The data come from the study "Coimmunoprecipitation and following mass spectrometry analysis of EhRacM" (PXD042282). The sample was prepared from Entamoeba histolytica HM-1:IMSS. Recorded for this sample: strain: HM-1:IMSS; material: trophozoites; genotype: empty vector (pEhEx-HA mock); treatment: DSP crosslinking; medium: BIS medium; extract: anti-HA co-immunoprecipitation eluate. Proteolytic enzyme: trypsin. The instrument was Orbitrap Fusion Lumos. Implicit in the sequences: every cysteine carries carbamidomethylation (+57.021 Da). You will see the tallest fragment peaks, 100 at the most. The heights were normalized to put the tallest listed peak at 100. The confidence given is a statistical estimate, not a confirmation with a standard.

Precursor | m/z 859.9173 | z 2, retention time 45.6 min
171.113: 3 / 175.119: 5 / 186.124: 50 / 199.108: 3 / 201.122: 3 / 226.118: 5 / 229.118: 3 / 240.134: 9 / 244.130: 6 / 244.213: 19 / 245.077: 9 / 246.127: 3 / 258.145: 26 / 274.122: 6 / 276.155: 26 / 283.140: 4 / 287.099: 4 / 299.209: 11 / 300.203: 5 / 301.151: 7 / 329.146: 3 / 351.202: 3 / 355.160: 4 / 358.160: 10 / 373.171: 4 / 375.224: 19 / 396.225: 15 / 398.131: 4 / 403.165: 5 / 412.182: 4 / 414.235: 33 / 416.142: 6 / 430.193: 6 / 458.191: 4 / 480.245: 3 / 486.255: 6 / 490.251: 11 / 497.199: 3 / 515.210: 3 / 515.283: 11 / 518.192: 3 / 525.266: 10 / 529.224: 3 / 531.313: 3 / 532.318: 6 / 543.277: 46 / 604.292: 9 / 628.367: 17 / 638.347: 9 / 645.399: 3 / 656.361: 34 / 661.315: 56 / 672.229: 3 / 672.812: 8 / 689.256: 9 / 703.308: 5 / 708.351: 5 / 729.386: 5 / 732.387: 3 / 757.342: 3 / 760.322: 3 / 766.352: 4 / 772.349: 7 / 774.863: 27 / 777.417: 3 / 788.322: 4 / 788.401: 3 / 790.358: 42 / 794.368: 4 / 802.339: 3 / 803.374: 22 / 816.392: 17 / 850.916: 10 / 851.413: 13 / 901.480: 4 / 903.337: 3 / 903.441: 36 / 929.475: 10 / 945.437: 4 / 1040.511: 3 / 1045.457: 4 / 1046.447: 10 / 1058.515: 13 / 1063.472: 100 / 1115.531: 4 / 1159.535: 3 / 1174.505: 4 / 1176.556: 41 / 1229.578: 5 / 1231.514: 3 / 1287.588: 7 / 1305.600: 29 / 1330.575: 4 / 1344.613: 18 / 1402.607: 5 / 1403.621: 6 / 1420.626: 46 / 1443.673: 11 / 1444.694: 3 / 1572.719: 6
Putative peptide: LGKDEICLEGNDVEK, firm, 99%
Calculated mass: 1717.8193 Da
Precursor mass error: +0.5 ppm
Explained intensity: 87%
Order taken from the database: none
Peaks accounted for:
ion	m/z
y(9)	1063.472
y(6)	661.315
int GK	186.124
b(5)	543.277
y(12)	1420.626
y(7)	790.358
y(10)	1176.556
y(8)	903.441
b(6)	656.361
b(4)	414.235
y(11)	1305.600
y(13)^2+	774.863
y(2)-H2O	258.145
y(2)	276.155
y(14)^2+	803.374
y(3)	375.224
b(12)	1344.613
b(7)	816.392
a(6)	628.367
b(4)-H2O	396.225
prec-H2O^2+ M+1	851.413
b(9)	1058.515
b(3)	299.209
b(13)	1443.673
y(4)	490.251
a(5)	515.283
prec-H2O^2+	850.916
int DEI	358.160
b(5)-H2O	525.266
y(9)-NH3	1046.447
b(8)	929.475
y(5)	604.292
int DE	245.077
b(6)-H2O	638.347
b(12)^2+	672.812
y(7)-H2O	772.349
int GKD	301.151
y(11)-H2O	1287.588
b(14)	1572.719
int EGND	416.142
int GKDE	430.193
int IC	274.122
y(12)-H2O M+1	1403.621
int KDEI	486.255
int KD	244.130
int EIC	403.165
b(11)	1229.578
y(12)-H2O	1402.607
y(9)-H2O	1045.457
int KDE	373.171
int GND	287.099
y(13)-NH3^2+	766.352
b(10)	1115.531
y(14)-H2O^2+	794.368
int KDE-H2O	355.160
int NDVE	458.191
a(8)	901.480
y(10)-NH3	1159.535
b(2)	171.113
a(7)	788.401
b(9)-H2O	1040.511
int NDV	329.146
int VE-CO	201.122
int VE	229.118
int IC-CO	246.127
int DEIC	518.192